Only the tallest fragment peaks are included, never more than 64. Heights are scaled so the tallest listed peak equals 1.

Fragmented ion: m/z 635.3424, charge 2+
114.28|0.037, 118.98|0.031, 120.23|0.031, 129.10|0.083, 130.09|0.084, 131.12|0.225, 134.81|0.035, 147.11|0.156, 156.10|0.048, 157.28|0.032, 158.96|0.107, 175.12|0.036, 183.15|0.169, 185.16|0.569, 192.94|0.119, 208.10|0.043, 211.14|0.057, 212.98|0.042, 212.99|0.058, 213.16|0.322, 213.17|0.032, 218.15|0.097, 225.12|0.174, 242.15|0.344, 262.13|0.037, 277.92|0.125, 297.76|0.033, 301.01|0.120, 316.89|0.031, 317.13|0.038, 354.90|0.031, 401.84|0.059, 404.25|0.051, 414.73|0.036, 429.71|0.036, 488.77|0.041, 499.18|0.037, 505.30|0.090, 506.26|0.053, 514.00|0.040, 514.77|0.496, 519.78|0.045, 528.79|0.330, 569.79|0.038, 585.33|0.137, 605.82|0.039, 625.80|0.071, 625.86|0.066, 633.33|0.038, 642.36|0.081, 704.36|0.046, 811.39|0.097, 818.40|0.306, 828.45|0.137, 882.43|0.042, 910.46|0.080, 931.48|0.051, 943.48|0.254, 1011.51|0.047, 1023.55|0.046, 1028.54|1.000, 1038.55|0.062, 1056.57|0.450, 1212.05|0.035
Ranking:
#1 LQPINANK[+58.0055]DAK (likely, 70%)
Fragment assignments:
  129.10 y_1-H2O
  130.09 y_1-NH3
  147.11 y_1
  218.15 y_2
  225.12 b_2-NH3
  242.15 b_2
  506.26 y_9-NH3(2+)
  514.77 y_9(2+)
  569.79 y_10-H2O(2+)
  633.33 y_5
  704.36 y_6
  818.40 y_7
  931.48 y_8
  1011.51 y_9-NH3
  1028.54 y_9

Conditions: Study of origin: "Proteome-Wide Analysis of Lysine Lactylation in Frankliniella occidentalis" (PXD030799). The sample was sourced from Frankliniella sp. BIOUG14947-G11. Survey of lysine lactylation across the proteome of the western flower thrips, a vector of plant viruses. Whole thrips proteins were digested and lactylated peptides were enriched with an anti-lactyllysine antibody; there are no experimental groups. Sample conditions: material: whole insect; extract: anti-lactyllysine immunoaffinity enrichment. Proteins were cut into peptides with trypsin. Instrument used: Q Exactive HF. Fragmentation used: HCD.